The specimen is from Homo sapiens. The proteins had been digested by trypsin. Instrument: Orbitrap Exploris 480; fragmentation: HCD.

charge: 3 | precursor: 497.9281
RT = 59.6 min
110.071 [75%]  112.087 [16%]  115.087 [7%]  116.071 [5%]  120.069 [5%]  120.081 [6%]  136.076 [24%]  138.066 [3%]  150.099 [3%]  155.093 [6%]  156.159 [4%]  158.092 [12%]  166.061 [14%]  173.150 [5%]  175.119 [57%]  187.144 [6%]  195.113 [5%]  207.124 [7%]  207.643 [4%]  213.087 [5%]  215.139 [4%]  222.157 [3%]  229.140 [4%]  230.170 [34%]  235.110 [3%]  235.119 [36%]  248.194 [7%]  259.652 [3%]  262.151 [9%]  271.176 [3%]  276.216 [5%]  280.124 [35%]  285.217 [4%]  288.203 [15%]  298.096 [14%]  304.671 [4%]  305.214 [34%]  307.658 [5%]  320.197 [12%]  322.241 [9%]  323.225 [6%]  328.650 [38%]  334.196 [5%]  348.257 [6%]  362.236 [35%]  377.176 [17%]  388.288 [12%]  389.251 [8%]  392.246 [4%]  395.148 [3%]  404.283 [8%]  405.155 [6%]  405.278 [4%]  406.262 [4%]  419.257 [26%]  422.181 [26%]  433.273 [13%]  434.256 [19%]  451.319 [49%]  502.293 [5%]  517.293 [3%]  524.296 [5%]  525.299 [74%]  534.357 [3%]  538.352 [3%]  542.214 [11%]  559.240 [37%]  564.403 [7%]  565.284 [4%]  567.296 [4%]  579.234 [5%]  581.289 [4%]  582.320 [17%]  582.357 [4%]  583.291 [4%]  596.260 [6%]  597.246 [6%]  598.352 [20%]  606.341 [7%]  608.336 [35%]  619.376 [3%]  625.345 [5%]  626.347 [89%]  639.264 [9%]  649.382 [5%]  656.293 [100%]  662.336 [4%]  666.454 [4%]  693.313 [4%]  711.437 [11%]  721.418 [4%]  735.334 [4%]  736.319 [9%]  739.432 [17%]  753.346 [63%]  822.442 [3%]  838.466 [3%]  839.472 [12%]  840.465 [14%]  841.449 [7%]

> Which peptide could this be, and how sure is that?
[TMTpro]-GYTLPPHC[Carbamidomethyl]SR
Estimated probability: 0.99
Runners-up: -

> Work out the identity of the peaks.
175.119,y(1)
262.151,y(2)
422.181,y(3)
559.240,y(4)
280.124,y(4)++
656.293,y(5)
328.650,y(5)++
753.346,y(6)
377.176,y(6)++
362.236,b(1)
525.299,b(2)
626.347,b(3)
739.432,b(4)
158.092,y(1)-NH3
405.155,y(3)-NH3
542.214,y(4)-NH3
639.264,y(5)-NH3
735.334,y(6)-H2O
736.319,y(6)-NH3
608.336,b(3)-H2O
721.418,b(4)-H2O
598.352,a(3)
711.437,a(4)
187.144,int TL-CO
195.113,int PP
207.124,int PH-CO
215.139,int TL
235.119,int PH
298.096,int HC[Carbamidomethyl]
395.148,int PHC[Carbamidomethyl]
579.234,int PPHC[Carbamidomethyl]S
110.071,H immonium
112.087,R-NH3 immonium
136.076,Y immonium
305.214,cleaved tag